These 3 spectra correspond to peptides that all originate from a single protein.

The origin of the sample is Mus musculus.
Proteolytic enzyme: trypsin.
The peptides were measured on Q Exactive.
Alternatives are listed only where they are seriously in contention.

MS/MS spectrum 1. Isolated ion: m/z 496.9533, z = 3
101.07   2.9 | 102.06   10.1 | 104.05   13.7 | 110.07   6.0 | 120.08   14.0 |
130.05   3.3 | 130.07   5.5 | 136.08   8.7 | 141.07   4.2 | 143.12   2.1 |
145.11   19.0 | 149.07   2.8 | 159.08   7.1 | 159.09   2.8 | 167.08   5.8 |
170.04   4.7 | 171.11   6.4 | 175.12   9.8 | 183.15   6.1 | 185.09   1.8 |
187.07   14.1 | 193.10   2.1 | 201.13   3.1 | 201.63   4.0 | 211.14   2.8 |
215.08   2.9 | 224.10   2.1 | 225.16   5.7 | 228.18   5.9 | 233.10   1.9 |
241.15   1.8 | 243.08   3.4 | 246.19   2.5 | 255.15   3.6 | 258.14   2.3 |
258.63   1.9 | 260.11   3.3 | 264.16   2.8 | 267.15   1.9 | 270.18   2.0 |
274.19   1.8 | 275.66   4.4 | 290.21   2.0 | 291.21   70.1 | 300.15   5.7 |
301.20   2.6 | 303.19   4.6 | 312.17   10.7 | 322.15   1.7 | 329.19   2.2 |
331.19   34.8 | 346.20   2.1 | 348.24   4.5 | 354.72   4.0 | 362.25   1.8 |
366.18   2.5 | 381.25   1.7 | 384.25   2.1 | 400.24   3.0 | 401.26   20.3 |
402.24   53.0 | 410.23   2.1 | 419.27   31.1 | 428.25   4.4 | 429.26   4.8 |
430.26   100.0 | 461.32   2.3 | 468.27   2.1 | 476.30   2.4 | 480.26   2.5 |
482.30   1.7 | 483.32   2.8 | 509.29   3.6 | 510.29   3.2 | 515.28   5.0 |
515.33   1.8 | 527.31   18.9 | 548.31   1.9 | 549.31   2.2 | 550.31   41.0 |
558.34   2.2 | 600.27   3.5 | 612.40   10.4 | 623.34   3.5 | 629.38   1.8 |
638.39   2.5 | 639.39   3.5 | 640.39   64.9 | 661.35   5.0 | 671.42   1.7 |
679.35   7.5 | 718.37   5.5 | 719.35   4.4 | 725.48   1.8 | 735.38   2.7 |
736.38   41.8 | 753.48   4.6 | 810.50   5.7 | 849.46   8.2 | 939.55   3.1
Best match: [iTRAQ4plex]-WVPILGEMQK[iTRAQ4plex] (0.99)
Ions assigned: 291.21 = y1; 419.27 = y2; 550.31 = y3; 275.66 = y3++; 679.35 = y4; 736.38 = y5; 849.46 = y6; 331.19 = b1; 430.26 = b2; 527.31 = b3; 640.39 = b4; 753.48 = b5; 810.50 = b6; 939.55 = b7; 274.19 = y1-NH3; 401.26 = y2-H2O; 402.24 = y2-NH3; 201.63 = y2-NH3++; 267.15 = y3-NH3++; 661.35 = y4-H2O; 718.37 = y5-H2O; 719.35 = y5-NH3; 509.29 = b3-H2O; 303.19 = a1; 612.40 = a4; 725.48 = a5; 143.12 = internal LG-CO; 159.08 = internal GE-CO; 171.11 = internal LG; 183.15 = internal PI-CO; 187.07 = internal GE; 211.14 = internal PI; 260.11 = internal MQ; 300.15 = internal LGE; 381.25 = internal PILG; 510.29 = internal PILGE; 101.07 = Q immonium; 102.06 = E immonium; 104.05 = M immonium; 159.09 = W immonium; 145.11 = whole tag

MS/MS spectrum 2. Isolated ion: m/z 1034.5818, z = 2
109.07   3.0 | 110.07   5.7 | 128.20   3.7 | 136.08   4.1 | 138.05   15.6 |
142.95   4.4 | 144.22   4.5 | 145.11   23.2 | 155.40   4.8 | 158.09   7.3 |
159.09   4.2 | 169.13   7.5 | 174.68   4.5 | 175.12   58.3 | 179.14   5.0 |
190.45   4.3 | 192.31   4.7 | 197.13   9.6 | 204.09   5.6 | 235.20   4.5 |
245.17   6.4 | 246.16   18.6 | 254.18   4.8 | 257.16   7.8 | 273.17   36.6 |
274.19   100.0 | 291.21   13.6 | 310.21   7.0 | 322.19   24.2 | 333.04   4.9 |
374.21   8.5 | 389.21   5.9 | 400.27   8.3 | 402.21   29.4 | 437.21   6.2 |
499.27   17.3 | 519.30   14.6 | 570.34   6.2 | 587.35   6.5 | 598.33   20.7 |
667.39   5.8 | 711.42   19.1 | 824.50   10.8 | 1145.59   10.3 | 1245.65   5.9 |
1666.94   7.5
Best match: [iTRAQ4plex]-QEPVLLVGGQNTTVVDVR (0.99)
Ions assigned: 175.12 = y1; 274.19 = y2; 389.21 = y3; 587.35 = y5; 1145.59 = y11; 1666.94 = y16; 273.17 = b1; 402.21 = b2; 499.27 = b3; 598.33 = b4; 711.42 = b5; 824.50 = b6; 158.09 = y1-NH3; 257.16 = y2-NH3; 245.17 = a1; 374.21 = a2; 570.34 = a4; 169.13 = internal PV-CO; 197.13 = internal PV; 310.21 = internal PVL; 145.11 = whole tag

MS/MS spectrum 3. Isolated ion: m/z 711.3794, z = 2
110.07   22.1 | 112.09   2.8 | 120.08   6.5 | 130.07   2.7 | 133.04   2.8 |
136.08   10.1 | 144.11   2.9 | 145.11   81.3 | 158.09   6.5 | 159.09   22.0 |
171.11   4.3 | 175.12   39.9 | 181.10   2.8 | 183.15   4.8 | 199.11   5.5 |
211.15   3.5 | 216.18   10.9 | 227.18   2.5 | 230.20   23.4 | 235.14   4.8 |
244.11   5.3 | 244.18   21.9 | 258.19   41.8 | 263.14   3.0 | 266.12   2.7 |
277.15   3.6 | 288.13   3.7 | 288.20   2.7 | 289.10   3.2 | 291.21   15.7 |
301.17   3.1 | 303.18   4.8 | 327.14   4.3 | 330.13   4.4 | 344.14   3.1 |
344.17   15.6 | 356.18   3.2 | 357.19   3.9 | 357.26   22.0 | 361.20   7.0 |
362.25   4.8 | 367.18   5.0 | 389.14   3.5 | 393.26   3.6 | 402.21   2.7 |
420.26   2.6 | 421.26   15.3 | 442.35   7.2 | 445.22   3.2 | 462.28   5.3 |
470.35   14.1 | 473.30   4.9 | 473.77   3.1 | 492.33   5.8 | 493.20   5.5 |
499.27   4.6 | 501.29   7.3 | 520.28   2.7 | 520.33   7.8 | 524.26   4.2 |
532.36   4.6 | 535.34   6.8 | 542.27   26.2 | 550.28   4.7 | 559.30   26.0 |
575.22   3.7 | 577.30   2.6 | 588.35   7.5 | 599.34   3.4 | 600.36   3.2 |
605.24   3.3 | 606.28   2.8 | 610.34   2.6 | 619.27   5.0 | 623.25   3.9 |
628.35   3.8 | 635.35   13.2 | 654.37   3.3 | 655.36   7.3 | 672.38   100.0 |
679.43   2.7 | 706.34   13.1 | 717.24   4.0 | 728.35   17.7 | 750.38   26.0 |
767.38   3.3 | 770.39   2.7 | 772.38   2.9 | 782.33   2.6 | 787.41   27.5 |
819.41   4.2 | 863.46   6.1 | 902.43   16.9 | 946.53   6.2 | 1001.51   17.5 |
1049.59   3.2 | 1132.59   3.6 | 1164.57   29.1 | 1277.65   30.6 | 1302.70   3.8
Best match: [iTRAQ4plex]-LYVDDLPTWR (0.99)
Ions assigned: 175.12 = y1; 361.20 = y2; 559.30 = y4; 672.38 = y5; 787.41 = y6; 902.43 = y7; 1001.51 = y8; 1164.57 = y9; 258.19 = b1; 421.26 = b2; 520.33 = b3; 635.35 = b4; 750.38 = b5; 863.46 = b6; 158.09 = y1-NH3; 344.17 = y2-NH3; 445.22 = y3-NH3; 542.27 = y4-NH3; 654.37 = y5-H2O; 655.36 = y5-NH3; 770.39 = y6-NH3; 230.20 = a1; 393.26 = a2; 492.33 = a3; 171.11 = internal PT-CO; 181.10 = internal PT-H2O; 183.15 = internal LP-CO; 199.11 = internal PT; 211.15 = internal LP; 235.14 = internal YV-CO; 263.14 = internal YV; 288.13 = internal TW; 330.13 = internal VDD; 344.14 = internal DDL; 493.20 = internal YVDD; 112.09 = R-NH3 immonium; 136.08 = Y immonium; 159.09 = W immonium; 145.11 = whole tag

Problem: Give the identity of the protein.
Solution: Golgi associated RAB2 interactor family member 5B (Garin5b, L7N480).

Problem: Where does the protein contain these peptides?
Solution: WVPILGEMQK (24-33), LYVDDLPTWR (116-125), QEPVLLVGGQNTTVVDVR (559-576).

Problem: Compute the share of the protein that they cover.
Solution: 38 of 754 residues (5%).